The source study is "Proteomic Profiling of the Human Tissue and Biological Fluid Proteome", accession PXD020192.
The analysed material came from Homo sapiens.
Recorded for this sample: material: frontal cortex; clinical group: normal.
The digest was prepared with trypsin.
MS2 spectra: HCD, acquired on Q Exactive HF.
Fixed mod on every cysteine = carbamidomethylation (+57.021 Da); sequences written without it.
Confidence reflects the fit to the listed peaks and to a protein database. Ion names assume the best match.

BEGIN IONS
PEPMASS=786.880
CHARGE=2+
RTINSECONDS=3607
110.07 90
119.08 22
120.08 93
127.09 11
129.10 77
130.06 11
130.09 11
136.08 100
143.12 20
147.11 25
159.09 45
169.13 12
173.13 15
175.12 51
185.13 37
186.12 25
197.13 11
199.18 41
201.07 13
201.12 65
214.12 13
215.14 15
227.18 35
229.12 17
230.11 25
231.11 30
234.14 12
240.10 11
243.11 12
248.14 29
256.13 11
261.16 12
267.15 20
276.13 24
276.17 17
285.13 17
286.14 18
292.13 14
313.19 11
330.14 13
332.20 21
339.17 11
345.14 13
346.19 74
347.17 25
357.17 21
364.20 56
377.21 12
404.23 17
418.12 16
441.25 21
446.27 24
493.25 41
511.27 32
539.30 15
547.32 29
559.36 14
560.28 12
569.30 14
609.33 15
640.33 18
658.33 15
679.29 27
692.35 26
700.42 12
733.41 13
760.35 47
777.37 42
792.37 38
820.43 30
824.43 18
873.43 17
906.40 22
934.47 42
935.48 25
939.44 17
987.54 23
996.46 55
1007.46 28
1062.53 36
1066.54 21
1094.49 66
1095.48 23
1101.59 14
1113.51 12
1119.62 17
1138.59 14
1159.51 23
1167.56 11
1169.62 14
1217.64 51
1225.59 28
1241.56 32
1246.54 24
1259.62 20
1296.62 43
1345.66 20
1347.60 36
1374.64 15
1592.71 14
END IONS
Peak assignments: 175.12 y1 +R | 404.23 y4 +GTA | 792.37 y7 +CVE | 906.40 y8 +N | 1007.46 y9 +T | 1094.49 y10 +S | 1241.56 y11 +F | 185.13 b2 +IA | 332.20 b3 +F | 120.08 imm F
Candidates, best first:
* IAFFSTNCVEGTAR (confidence 0.95)
Molecular formula: C68H105N19O22S
Intensity explained: 15%
Source protein: Sodium/potassium-transporting ATPase subunit alpha-1 (ATP1A1, P05023)
Taxon: Homo sapiens
Observed mass: 1571.745 Da
Specificity: one end was not made by the enzyme
Order not fixed by the main ion series: I1-A2, C8-E10, G11-A13